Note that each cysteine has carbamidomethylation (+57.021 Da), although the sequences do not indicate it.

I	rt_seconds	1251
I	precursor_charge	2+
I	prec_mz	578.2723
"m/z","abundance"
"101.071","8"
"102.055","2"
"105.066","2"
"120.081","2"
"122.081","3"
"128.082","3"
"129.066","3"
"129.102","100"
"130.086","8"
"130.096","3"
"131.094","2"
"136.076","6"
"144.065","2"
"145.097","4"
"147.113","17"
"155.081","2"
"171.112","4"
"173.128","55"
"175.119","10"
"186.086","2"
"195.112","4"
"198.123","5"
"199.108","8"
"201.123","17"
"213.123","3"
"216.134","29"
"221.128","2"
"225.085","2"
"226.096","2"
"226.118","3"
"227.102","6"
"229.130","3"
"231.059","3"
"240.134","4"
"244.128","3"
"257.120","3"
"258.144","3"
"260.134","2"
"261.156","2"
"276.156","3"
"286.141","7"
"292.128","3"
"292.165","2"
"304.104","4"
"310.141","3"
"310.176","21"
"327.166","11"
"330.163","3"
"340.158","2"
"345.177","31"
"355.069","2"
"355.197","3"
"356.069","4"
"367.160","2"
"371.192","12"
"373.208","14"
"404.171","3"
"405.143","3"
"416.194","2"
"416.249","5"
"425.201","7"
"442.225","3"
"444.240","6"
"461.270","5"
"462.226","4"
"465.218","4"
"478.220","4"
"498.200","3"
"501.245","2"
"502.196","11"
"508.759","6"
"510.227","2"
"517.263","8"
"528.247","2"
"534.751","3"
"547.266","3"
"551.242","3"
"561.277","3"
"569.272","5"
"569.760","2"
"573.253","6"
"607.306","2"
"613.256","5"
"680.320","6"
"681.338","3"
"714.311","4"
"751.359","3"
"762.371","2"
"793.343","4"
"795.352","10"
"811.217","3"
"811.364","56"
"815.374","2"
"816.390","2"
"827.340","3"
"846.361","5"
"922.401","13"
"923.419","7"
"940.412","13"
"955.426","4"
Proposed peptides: {"SKEPTGMDYK": 0.99}
PTMs: none; Chemical formula: C49H78N12O18S; Calculated monoisotopic mass: 1154.5278 Da; Mass error: +2.0 ppm; Matched intensity: 52%; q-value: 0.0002; From protein: Uncharacterized protein (AXG93_4888s1070, A0A176VH96); Residues: 766-775; Taxon: Marchantia polymorpha; Precursor neutral mass: 1154.530 Da; Order not fixed by the main ion series: G6-M7
Labelled peaks: 102.055 (immonium E), 129.102 (y1-H2O), 130.086 (y1-NH3), 136.076 (immonium Y), 147.113 (y1), 198.123 (b2-H2O), 199.108 (b2-NH3), 216.134 (b2), 292.165 (y2-H2O), 310.176 (y2), 327.166 (b3-H2O), 345.177 (b3), 355.197 (int. KEP), 405.143 (int. TGMD), 425.201 (y3), 442.225 (b4), 502.196 (int. PTGMD), 534.751 (y9²⁺), 569.272 (parent-H2O²⁺), 569.760 (parent-NH3²⁺), 613.256 (y5), 714.311 (y6), 793.343 (y7-H2O), 811.364 (y7), 846.361 (b8), 922.401 (y8-H2O), 940.412 (y8)

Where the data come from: Derived from Marchantia polymorpha. Experimental condition: run type: fraction series; material: thallus with rhizoids; pooled conditions: Tak-1, Tak-2, Mpfer-1, Mpmri-1; extract: strong cation exchange fractionation; fraction: SCX fraction 6. The enzyme used for digestion was trypsin. The instrument was Q Exactive Plus, and the fragmentation method was HCD.